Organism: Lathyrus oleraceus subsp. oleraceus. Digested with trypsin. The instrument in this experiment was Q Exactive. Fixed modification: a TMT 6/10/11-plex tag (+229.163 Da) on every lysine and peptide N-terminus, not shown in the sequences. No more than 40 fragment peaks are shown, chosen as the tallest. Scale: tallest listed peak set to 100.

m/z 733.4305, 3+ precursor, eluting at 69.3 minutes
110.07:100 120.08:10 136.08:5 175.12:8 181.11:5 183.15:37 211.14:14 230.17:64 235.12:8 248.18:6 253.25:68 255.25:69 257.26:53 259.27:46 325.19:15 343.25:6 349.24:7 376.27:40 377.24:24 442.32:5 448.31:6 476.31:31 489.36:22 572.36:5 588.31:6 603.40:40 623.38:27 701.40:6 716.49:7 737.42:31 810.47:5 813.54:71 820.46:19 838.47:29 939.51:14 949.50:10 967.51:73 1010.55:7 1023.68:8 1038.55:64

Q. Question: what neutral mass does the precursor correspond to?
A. Mass (neutral) 2197.270 Da, computed as (m/z − 1.00728) × 3.

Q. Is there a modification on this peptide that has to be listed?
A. Nope.

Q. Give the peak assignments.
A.
m/z 110.07: immonium H
m/z 120.08: immonium F
m/z 183.15: internal PI-CO
m/z 211.14: internal PI
m/z 230.17: cleaved tag
m/z 235.12: internal HP
m/z 325.19: internal PIN
m/z 349.24: a_1
m/z 376.27: y_1
m/z 377.24: b_1
m/z 448.31: a_2
m/z 476.31: b_2
m/z 489.36: y_2
m/z 572.36: y_8-NH3++
m/z 588.31: b_8++
m/z 603.40: y_3
m/z 623.38: b_3
m/z 716.49: y_4
m/z 737.42: b_4
m/z 810.47: a_5
m/z 813.54: y_5
m/z 820.46: b_5-H2O
m/z 838.47: b_5
m/z 939.51: a_6
m/z 949.50: b_6-H2O
m/z 967.51: b_6
m/z 1010.55: a_7
m/z 1023.68: y_7
m/z 1038.55: b_7

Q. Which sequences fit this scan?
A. FVFNTEAHPIPINLK
How sure: 99%